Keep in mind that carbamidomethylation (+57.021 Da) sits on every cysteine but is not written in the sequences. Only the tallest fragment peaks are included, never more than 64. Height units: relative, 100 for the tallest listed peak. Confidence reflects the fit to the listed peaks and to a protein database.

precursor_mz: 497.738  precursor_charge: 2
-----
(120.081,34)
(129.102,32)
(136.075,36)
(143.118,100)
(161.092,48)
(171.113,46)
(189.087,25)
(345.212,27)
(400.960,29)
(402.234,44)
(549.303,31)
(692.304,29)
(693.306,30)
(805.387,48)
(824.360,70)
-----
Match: GLDCFGPTK - 0.99
Modified residues: only the fixed ones
Theoretical neutral mass: 993.4590 Da
Bond coverage: 4 of 8
Residues whose order the peaks leave open: G1-L2, D3-C4, P7-K9
Fragment ions: {"y3+": 345.212, "y4+": 402.234, "y5+": 549.303, "y7+": 824.360, "b2+": 171.113, "y1-H2O+": 129.102, "y6-NH3+": 692.304, "a2+": 143.118, "imm(F)": 120.081}

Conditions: The sample: material: biological traces on historical clothing; extract: SDS-PAGE single band, trypsin digest. Digested with trypsin. The experiment used Orbitrap Astral as its mass spectrometer.